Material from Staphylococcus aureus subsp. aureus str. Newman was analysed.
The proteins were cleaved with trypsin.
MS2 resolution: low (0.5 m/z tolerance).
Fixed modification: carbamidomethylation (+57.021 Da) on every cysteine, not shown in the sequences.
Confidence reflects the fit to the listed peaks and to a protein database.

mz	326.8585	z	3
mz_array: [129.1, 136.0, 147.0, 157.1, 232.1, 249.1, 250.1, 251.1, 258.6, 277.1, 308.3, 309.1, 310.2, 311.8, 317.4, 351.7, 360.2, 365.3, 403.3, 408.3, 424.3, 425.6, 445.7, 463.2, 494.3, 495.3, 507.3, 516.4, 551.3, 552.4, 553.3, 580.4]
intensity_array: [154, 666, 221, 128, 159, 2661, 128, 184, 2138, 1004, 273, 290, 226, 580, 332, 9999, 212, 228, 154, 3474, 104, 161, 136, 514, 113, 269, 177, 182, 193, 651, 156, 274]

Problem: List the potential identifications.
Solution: YIADIQKK
Certainty: secure

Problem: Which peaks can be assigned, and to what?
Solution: y6 2+ (351.7), y7 2+ (408.3), a2 (249.1), y4 2+ (258.6), b2 (277.1), b4 (463.2), y1 (147.0)

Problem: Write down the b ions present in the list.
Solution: b2 and b4.